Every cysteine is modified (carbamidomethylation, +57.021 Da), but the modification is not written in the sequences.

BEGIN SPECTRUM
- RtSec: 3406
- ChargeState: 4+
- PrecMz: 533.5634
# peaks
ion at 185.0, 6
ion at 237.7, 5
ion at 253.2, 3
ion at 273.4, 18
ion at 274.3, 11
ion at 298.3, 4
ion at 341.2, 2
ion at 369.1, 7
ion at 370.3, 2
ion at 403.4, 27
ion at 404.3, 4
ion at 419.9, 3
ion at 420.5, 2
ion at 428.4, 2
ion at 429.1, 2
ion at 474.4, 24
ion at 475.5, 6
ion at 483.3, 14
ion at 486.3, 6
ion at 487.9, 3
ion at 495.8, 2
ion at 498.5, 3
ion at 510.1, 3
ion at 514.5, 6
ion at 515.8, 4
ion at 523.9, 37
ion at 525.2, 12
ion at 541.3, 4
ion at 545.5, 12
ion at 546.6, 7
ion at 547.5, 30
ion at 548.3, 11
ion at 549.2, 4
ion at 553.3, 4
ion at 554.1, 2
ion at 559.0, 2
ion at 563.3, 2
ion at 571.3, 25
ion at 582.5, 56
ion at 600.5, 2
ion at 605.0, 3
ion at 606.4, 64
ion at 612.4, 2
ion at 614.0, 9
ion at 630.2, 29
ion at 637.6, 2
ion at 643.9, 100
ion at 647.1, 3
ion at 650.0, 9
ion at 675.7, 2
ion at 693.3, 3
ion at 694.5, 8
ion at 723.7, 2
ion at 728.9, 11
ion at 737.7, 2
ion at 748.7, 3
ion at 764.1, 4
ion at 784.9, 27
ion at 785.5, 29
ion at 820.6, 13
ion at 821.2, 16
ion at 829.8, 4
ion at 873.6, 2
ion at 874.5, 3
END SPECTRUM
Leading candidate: ALLAGATFQYVKPLLAAEVR (confidence 0.99)
Mods: none; Molecular formula: C100H163N25O26; Calculated monoisotopic mass: 2130.2201 Da; Error: +2.1 ppm; Matched intensity: 22%; Bond coverage: 7 of 19; Observed mass: 2130.224 Da
Interpreted peaks:
y5++ 273.4
b3 298.3
y3 403.4
y3 M+1 404.3
y4 474.4
y4 M+1 475.5
y5 545.5
y11++ 630.2
y18+++ 650.0
b14-H2O++ or b14-NH3++ 728.9
b14++ 737.7
b16-H2O++ 820.6
b16++ 829.8
b9 873.6

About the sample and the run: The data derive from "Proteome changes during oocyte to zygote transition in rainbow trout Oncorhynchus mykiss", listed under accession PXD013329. The sample was taken from Oncorhynchus mykiss. Experimental condition: material: egg; extract: 1% SDS lysate, in-gel trypsin digest. Digested with trypsin. Recorded with CID fragmentation (instrument: LTQ Orbitrap Elite). Expect fragment mass errors of up to 0.5 m/z.